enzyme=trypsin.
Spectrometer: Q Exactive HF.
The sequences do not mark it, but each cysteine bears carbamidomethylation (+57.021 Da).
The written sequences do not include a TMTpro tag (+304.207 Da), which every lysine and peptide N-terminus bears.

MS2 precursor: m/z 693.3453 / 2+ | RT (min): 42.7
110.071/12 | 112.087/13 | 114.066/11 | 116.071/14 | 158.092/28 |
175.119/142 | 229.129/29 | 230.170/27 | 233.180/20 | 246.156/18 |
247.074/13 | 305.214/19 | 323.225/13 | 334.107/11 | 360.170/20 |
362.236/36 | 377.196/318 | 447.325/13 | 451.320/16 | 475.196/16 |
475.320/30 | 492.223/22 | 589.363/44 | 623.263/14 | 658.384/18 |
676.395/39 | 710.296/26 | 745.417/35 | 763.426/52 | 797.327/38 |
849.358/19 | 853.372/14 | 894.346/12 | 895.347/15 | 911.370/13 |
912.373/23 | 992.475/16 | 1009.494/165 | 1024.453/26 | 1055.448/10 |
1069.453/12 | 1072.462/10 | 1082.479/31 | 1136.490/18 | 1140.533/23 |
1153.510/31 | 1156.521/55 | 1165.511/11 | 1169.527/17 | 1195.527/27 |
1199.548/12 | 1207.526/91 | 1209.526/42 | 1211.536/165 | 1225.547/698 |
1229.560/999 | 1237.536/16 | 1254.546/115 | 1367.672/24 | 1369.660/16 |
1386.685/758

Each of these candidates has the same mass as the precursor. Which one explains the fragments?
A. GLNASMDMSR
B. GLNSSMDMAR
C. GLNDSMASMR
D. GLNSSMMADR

B, sequence GLNSSMDMAR.

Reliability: near certain
Explained peaks: 175.12 -> y1+ | 246.16 -> y2+ | 377.20 -> y3+ | 492.22 -> y4+ | 623.26 -> y5+ | 710.30 -> y6+ | 797.33 -> y7+ | 911.37 -> y8+ | 1024.45 -> y9+ | 362.24 -> b1+ | 475.32 -> b2+ | 589.36 -> b3+ | 676.40 -> b4+ | 763.43 -> b5+ | 1009.49 -> b7+ | 1140.53 -> b8+ | 158.09 -> y1-NH3+ | 229.13 -> y2-NH3+ | 360.17 -> y3-NH3+ | 475.20 -> y4-NH3+ | 894.35 -> y8-NH3+ | 658.38 -> b4-H2O+ | 745.42 -> b5-H2O+ | 992.48 -> b7-NH3+ | 447.33 -> a2+ | 334.11 -> internal SMD | 112.09 -> imm(R-NH3) | 305.21 -> tag ion